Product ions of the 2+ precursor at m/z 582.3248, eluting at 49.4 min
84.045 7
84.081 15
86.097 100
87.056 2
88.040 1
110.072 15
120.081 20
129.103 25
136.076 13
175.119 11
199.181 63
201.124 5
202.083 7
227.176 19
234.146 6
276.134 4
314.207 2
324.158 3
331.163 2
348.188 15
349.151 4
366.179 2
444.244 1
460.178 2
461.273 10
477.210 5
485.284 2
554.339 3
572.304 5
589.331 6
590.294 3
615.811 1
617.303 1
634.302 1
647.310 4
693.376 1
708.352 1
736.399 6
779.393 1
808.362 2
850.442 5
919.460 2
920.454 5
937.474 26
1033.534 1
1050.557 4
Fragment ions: Q-NH3 immonium (84.045); K-NH3 immonium (84.081); L/I immonium (86.097); N immonium (87.056); F immonium (120.081); y1-H2O (129.103); a2 (199.181); internal LS (201.124); internal SN (202.083); b2 (227.176); y2 (234.146); internal FQ (276.134); b3 (314.207); y3-NH3 (331.163); y3 (348.188); internal SNF (349.151); y4-NH3 (444.244); y4 (461.273); internal SNFQ (477.210); y5-NH3 (572.304); y5 (589.331); y6 (736.399); y7 (850.442); y8-H2O (919.460); y8-NH3 (920.454); y8 (937.474); y9-NH3 (1033.534); y9 (1050.557)
Leading candidate: LLSNFQINSK
Conf.: 0.99
Monoisotopic mass: 1162.6346 Da; Error: +0.4 ppm; Protein match: Protein FAM83D (Fam83d, Q9D7I8); Protein positions: 298-307; Measured neutral mass: 1162.635 Da; Residues whose order the peaks leave open: S9-K10

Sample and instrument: organism=Mus musculus. The sample: material: nuclear extract; extract: GFP-trap immunoprecipitate. The proteins underwent trypsin digestion. The peptide ions were fragmented by HCD; the mass spectrometer was Q Exactive HF-X.